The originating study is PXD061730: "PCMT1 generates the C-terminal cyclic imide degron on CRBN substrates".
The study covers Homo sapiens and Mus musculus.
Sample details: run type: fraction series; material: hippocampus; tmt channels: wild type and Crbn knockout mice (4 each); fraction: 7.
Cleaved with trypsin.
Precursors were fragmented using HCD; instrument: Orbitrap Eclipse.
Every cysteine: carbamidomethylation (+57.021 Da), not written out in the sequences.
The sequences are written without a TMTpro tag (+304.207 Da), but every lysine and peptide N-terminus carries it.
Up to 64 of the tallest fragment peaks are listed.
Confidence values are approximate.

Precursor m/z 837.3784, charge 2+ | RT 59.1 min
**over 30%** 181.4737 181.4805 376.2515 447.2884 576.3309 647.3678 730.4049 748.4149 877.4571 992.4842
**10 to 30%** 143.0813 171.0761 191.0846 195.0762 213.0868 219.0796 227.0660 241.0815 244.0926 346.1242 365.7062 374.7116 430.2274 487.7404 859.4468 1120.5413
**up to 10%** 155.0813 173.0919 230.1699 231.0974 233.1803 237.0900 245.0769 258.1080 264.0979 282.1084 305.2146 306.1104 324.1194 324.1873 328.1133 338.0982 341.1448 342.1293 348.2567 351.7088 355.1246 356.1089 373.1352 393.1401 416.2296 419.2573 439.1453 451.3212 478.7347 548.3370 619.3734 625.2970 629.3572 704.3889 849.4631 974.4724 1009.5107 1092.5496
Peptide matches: {"AAEATEDQETSMS": "confident"}
Modified residues: only the fixed ones; Calculated mass: 1672.7423 Da; Precursor mass error: -0.0 ppm; Bonds covered: 10 of 12; Protein match: Caytaxin (Atcay, Q8BHE3); Location: 360-372; Species: Mus musculus
Ion assignments:
237.0900	y2
324.1194	y3
376.2515	b1
447.2884	b2
576.3309	b3
647.3678	b4
748.4149	b5
877.4571	b6
992.4842	b7
1120.5413	b8
219.0796	y2-H2O
306.1104	y3-H2O
629.3572	b4-H2O
730.4049	b5-H2O
859.4468	b6-H2O
974.4724	b7-H2O
348.2567	a1
548.3370	a3
619.3734	a4
849.4631	a6
1092.5496	a8
155.0813	internal AT-H2O
173.0919	internal AT
213.0868	internal TE-H2O
227.0660	internal ED-H2O
231.0974	internal TE
244.0926	internal DQ
245.0769	internal ED
258.1080	internal QE
328.1133	internal TED-H2O
346.1242	internal TED
355.1246	internal EDQ-H2O
373.1352	internal EDQ
305.2146	cleaved tag